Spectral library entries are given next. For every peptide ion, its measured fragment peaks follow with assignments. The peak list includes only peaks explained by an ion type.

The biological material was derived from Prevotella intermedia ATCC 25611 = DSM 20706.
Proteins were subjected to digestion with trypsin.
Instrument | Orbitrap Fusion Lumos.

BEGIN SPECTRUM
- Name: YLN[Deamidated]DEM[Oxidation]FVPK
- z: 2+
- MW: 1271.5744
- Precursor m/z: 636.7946
mz: 120.081 int: 59 label: imm. F, mz: 129.102 int: 51 label: y1-H2O, mz: 136.076 int: 1000 label: imm. Y, mz: 147.113 int: 66 label: y1, mz: 197.129 int: 28 label: internal VP
mz: 226.155 int: 41 label: y2-H2O, mz: 244.166 int: 326 label: y2, mz: 249.160 int: 939 label: a2, mz: 277.155 int: 115 label: b2, mz: 295.111 int: 27 label: internal M[Oxidation]F
mz: 343.234 int: 40 label: y3, mz: 507.139 int: 73 label: internal N[Deamidated]DEM[Oxidation], mz: 539.181 int: 26 label: internal DEM[Oxidation]F, mz: 555.263 int: 46 label: y9++, mz: 766.383 int: 54 label: y6
mz: 881.408 int: 51 label: y7, mz: 932.437 int: 230 label: y8-CH4SO, mz: 996.435 int: 456 label: y8, mz: 1109.520 int: 67 label: y9
END SPECTRUM
How sure: 99%

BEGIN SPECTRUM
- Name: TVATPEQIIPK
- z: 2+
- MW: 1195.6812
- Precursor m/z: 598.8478
mz: 86.096 int: 105 label: imm. L/I, mz: 101.071 int: 47 label: imm. Q, mz: 129.102 int: 115 label: y1-H2O, mz: 143.118 int: 155 label: internal VA-CO, mz: 145.097 int: 28 label: internal AT-CO
mz: 147.113 int: 88 label: y1, mz: 171.113 int: 74 label: internal VA, mz: 173.092 int: 123 label: internal AT, mz: 173.128 int: 1000 label: a2, mz: 201.124 int: 553 label: b2
mz: 227.103 int: 29 label: internal PE, mz: 242.150 int: 31 label: internal QI, mz: 244.166 int: 286 label: y2, mz: 272.161 int: 155 label: b3, mz: 355.162 int: 134 label: internal PEQ
mz: 355.198 int: 39 label: b4-H2O, mz: 357.250 int: 58 label: y3, mz: 373.209 int: 64 label: b4, mz: 412.748 int: 183 label: y7++, mz: 468.247 int: 246 label: internal PEQI
mz: 489.785 int: 59 label: y9-H2O++, mz: 581.331 int: 212 label: internal PEQII, mz: 589.842 int: 28 label: parent-H2O++, mz: 824.489 int: 364 label: y7, mz: 925.536 int: 145 label: y8
mz: 978.563 int: 45 label: y9-H2O, mz: 996.573 int: 458 label: y9
END SPECTRUM
How sure: 99%

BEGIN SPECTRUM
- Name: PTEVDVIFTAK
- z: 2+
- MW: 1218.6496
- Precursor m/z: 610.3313
mz: 120.081 int: 116 label: imm. F, mz: 129.102 int: 162 label: y1-H2O, mz: 130.086 int: 99 label: y1-NH3, mz: 147.113 int: 253 label: y1, mz: 171.113 int: 1000 label: a2
mz: 181.097 int: 452 label: b2-H2O, mz: 199.108 int: 723 label: b2, mz: 200.139 int: 51 label: y2-H2O, mz: 201.124 int: 55 label: y2-NH3, mz: 203.103 int: 121 label: internal TE-CO
mz: 213.087 int: 45 label: internal TE-H2O, mz: 215.103 int: 60 label: internal VD, mz: 218.150 int: 302 label: y2, mz: 231.098 int: 233 label: internal TE, mz: 310.140 int: 553 label: b3-H2O
mz: 314.171 int: 98 label: internal VDV, mz: 319.198 int: 497 label: y3, mz: 326.135 int: 52 label: internal EVD-H2O, mz: 328.151 int: 561 label: b3, mz: 328.187 int: 133 label: internal DVI
mz: 330.166 int: 62 label: internal TEV, mz: 344.146 int: 96 label: internal EVD, mz: 344.197 int: 52 label: internal IFT-H2O, mz: 362.208 int: 45 label: internal IFT, mz: 399.224 int: 134 label: a4
mz: 427.219 int: 201 label: b4, mz: 427.255 int: 64 label: internal VDVI, mz: 443.214 int: 172 label: internal EVDV, mz: 445.194 int: 123 label: internal TEVD, mz: 448.256 int: 104 label: y4-H2O
mz: 466.267 int: 781 label: y4, mz: 475.256 int: 70 label: internal DVIF, mz: 524.236 int: 87 label: b5-H2O, mz: 542.247 int: 286 label: b5, mz: 579.351 int: 398 label: y5
mz: 601.328 int: 45 label: parent-H2O++, mz: 613.321 int: 49 label: a6, mz: 623.305 int: 49 label: b6-H2O, mz: 641.315 int: 208 label: b6, mz: 678.419 int: 294 label: y6
mz: 754.399 int: 114 label: b7, mz: 793.446 int: 626 label: y7, mz: 892.515 int: 490 label: y8, mz: 1003.547 int: 87 label: y9-H2O, mz: 1021.557 int: 624 label: y9
mz: 1104.594 int: 75 label: y10-H2O, mz: 1122.605 int: 661 label: y10
END SPECTRUM
How sure: 99%